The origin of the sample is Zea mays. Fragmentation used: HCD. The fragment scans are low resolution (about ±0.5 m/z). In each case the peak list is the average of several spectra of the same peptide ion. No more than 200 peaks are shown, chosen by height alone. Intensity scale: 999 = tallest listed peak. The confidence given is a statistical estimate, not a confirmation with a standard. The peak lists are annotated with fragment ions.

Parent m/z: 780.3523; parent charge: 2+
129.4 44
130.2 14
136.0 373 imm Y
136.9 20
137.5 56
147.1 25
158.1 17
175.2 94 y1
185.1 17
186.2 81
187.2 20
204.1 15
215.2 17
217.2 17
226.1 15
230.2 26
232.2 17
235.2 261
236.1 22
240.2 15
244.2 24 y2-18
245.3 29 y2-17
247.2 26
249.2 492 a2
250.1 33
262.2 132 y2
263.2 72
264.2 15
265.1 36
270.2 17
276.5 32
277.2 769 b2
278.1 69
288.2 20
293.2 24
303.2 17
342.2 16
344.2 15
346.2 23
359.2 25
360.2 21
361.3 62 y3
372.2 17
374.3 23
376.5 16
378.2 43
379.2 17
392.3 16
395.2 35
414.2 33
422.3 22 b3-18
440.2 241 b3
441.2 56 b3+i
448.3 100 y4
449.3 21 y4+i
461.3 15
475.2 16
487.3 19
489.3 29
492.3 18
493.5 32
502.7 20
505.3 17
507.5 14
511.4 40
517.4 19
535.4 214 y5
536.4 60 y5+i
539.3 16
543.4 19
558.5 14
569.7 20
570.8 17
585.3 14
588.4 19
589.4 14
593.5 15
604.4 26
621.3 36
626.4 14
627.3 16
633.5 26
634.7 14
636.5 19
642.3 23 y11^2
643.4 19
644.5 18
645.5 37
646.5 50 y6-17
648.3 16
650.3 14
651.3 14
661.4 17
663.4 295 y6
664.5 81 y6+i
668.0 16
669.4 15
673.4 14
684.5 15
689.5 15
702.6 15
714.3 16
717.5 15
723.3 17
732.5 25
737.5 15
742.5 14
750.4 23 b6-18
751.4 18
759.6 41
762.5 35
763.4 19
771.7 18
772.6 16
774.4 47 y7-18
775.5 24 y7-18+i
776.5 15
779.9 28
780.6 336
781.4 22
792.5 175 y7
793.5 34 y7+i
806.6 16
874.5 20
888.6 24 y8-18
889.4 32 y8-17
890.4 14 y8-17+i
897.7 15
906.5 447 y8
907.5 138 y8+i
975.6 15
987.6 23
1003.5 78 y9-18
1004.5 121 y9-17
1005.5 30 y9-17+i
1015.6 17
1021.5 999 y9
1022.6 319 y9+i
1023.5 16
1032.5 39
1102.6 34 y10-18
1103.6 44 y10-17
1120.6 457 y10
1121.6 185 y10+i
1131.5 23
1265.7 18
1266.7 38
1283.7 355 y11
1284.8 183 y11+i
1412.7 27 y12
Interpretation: FEYVDNEQSSVSR
Conf.: 99%
Modified residues: none
Formula: C66H98N18O26
Monoisotopic mass: 1558.6900 Da
Intensity explained: 70%
Bonds covered: 12 of 12